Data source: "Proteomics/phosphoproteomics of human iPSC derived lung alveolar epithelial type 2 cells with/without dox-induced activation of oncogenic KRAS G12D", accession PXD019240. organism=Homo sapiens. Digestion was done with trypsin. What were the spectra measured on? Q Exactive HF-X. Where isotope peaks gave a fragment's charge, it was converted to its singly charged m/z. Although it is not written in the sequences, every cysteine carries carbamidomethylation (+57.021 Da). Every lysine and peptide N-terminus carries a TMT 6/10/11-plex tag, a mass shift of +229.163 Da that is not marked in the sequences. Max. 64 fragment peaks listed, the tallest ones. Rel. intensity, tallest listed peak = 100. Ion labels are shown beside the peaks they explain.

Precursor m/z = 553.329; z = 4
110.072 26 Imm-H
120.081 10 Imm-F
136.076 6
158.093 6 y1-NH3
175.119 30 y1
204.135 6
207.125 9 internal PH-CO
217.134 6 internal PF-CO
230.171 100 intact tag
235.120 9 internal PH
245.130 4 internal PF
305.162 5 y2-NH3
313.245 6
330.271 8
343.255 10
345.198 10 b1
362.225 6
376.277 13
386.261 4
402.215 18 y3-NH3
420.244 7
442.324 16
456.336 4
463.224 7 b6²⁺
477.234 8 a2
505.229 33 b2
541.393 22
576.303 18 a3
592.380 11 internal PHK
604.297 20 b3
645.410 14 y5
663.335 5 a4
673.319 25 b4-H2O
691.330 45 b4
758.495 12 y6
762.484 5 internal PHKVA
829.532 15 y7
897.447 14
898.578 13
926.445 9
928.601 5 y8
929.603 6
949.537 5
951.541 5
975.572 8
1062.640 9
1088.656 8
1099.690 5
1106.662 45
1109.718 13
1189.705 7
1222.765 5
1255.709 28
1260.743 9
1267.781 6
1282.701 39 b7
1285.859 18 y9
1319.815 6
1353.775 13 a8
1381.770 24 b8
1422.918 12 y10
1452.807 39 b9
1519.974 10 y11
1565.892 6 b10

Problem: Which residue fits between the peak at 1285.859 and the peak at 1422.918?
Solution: Peak-to-peak difference 137.059; matches histidine (H), residue mass 137.059.

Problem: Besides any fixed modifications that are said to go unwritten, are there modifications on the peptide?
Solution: No, nothing to report.

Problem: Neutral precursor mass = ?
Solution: Taking the proton mass 1.00728 off the m/z and then multiplying by 4 gives 2209.287 Da.

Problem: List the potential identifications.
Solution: DCVSPHKVAIIIPFR
Confidence: confident, 99%

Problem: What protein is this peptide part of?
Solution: Beta-1,4-galactosyltransferase 1 (B4GALT1, P15291), residues 171 to 185.

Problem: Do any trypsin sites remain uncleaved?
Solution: The number of missed sites is 1: after K7.

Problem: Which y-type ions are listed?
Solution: y1, y5, y6, y7, y8, y9, y10 and y11.

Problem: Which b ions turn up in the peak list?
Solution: b1, b2, b3, b4, b6, b7, b8, b9 and b10.